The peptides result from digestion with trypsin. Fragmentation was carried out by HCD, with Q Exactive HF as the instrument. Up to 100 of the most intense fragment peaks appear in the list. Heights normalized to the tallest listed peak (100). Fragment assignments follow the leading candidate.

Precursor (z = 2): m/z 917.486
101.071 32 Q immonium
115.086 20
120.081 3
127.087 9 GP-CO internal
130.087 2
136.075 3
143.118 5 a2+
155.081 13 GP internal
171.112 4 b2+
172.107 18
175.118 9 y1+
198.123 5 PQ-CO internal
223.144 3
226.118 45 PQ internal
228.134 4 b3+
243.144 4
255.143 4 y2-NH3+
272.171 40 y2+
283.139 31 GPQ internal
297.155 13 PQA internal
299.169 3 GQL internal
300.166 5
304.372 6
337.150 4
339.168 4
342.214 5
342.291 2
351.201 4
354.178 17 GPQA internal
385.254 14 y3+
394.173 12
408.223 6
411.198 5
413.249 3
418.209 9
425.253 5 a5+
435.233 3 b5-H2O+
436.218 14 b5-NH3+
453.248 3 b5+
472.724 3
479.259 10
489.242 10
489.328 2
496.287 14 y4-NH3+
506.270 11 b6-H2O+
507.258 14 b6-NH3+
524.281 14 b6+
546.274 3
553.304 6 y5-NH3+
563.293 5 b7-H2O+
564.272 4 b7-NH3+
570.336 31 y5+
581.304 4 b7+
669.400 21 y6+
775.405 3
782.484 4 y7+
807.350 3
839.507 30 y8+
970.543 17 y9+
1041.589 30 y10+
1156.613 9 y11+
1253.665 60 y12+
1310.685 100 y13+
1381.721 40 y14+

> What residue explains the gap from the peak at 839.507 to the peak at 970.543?
Taking the difference yields 131.036, in agreement with methionine (M), residue mass 131.040.

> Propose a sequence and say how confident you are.
GLGPQAGPDAMGLVGQLPR
ID confidence: very strong

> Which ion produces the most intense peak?
m/z 1310.685 is assigned as y13+, that is, the last 13 residues (GPDAMGLVGQLPR), charge 1+.